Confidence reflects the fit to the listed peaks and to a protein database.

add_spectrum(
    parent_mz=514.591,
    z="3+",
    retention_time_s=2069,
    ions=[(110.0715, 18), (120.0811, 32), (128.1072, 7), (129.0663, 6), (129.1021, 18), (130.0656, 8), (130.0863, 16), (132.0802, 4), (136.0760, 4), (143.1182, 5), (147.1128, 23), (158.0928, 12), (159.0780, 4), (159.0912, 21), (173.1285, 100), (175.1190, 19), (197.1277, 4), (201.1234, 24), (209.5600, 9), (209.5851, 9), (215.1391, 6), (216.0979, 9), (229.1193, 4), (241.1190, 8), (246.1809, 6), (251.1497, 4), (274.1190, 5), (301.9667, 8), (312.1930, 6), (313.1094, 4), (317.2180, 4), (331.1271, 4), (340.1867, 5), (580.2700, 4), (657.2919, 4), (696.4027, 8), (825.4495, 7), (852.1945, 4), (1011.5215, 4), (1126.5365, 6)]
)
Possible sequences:
  SITNDWEEHLAVK: 0.50
  SLTNDWEEHLAVK: 0.50
The I/L forms fit the peaks equally well.
Annotation (top candidate):
m/z 147.1128: y1
m/z 246.1809: y2
m/z 317.2180: y3
m/z 696.4027: y6
m/z 825.4495: y7
m/z 1011.5215: y8
m/z 201.1234: b2
m/z 129.1021: y1-H2O
m/z 130.0863: y1-NH3
m/z 173.1285: a2
m/z 197.1277: IT-H2O internal
m/z 215.1391: IT internal
m/z 216.0979: TN internal
m/z 251.1497: HL internal
m/z 331.1271: TND internal
m/z 110.0715: Imm-H
m/z 159.0912: Imm-W

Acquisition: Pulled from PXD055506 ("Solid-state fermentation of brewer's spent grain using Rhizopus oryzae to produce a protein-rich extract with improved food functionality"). The study's record names Hordeum vulgare and Rhizopus arrhizus. Recorded for this sample: treatment: solid-state fermentation with Rhizopus oryzae. Digest: trypsin. These are HCD spectra acquired on Q Exactive HF.